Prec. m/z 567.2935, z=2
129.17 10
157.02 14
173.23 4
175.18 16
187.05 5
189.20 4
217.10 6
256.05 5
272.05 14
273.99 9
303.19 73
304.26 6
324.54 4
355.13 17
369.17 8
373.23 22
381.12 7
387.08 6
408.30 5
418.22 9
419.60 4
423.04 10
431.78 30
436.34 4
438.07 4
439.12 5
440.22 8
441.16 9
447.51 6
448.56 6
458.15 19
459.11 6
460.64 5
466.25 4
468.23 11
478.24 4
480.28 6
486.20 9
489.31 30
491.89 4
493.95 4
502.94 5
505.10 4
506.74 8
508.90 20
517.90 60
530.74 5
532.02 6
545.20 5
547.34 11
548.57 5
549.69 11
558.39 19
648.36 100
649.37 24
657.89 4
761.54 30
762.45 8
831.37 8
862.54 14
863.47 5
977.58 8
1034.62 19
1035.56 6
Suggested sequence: VGDTITEDKR (confident)
Modifications: none
Elemental formula: C46H80N14O19
Monoisotopic mass: 1132.5724 Da
Share of listed intensity explained: 72%
Bond coverage: 9 of 9
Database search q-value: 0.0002
Source protein: Elongation factor 4 (lepA, B7KR78)
Protein positions: 275-284
Taxon: Methylorubrum extorquens
Peak identities:
648.36,y_5
303.19,y_2
517.90,y_9(2+)
489.31,y_8(2+)
761.54,y_6
431.78,y_7(2+)
649.37,y_5 isotope
373.23,b_4
508.90,y_9-H2O(2+)
558.39,parent-H2O(2+)
1034.62,y_9
355.13,b_4-H2O
175.18,y_1
157.02,b_2
862.54,y_7
272.05,b_3
468.23,b_5-H2O
547.34,y_4
129.17,a_2
418.22,y_3
486.20,b_5
831.37,b_8
762.45,y_6 isotope
977.58,y_8
1035.56,y_9 isotope
863.47,y_7 isotope

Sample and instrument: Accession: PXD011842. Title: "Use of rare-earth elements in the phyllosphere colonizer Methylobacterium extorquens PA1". Sample origin: Methylorubrum extorquens PA1. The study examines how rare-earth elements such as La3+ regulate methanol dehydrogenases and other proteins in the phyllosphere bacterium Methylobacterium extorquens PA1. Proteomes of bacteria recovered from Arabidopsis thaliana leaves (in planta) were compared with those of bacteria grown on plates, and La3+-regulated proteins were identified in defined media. Conditions of this sample: strain: PA1; material: bacterial cells. enzyme=trypsin. Fragmentation was carried out by HCD, with Orbitrap Fusion as the instrument. MS2 resolution: low (0.5 m/z tolerance).